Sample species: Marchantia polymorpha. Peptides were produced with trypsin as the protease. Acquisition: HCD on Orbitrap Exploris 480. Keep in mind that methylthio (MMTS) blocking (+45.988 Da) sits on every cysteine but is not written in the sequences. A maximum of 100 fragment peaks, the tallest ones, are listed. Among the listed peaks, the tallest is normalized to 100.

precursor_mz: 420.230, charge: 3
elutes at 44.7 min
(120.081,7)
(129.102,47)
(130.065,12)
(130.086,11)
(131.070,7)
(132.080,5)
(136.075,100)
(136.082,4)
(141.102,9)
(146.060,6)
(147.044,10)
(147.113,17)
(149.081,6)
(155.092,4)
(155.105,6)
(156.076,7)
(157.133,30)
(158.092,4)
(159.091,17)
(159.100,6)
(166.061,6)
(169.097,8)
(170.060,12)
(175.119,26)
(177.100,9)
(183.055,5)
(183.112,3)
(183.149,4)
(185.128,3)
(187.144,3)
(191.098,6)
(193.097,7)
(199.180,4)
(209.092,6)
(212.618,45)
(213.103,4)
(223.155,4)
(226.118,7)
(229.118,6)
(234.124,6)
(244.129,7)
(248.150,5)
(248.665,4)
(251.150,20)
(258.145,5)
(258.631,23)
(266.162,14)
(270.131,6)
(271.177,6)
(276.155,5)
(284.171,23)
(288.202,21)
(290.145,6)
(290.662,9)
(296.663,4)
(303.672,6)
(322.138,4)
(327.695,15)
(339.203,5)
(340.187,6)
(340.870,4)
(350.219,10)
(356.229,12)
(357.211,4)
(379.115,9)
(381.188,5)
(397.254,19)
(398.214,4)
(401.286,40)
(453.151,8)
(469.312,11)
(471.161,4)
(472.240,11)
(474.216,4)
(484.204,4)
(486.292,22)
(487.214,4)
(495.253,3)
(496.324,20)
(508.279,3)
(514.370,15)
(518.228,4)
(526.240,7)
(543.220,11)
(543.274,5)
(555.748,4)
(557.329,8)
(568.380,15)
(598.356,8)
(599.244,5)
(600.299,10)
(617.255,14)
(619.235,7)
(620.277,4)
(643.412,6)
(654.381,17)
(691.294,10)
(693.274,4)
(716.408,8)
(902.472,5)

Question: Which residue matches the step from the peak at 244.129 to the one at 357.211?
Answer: gap=113.082; residue=leucine or isoleucine (L/I); residue mass=113.084

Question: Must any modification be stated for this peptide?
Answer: Nope.

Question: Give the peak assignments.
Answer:
| m/z | ion |
|---|---|
| 129.102 | y1-H2O+ |
| 130.086 | y1-NH3+ |
| 136.075 | Imm-Y |
| 147.113 | y1+ |
| 226.118 | b2-H2O+ |
| 244.129 | b2+ |
| 248.665 | y4++ |
| 266.162 | y2-H2O+ |
| 284.171 | y2+ |
| 339.203 | b3-H2O+ |
| 340.187 | b3-NH3+ |
| 350.219 | internal VLH |
| 357.211 | b3+ |
| 397.254 | y3+ |
| 472.240 | b4+ |
| 496.324 | y4+ |
| 508.279 | y9++ |
| 543.274 | b5+ |
| 600.299 | b6+ |
| 716.408 | y6+ |
| 902.472 | y8+ |

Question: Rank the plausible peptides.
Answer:
- DKIDAGYVLHK	high

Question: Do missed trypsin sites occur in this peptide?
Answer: 1 found, after K2.

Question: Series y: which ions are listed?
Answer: y1, y2, y3, y4, y6, y8 and y9.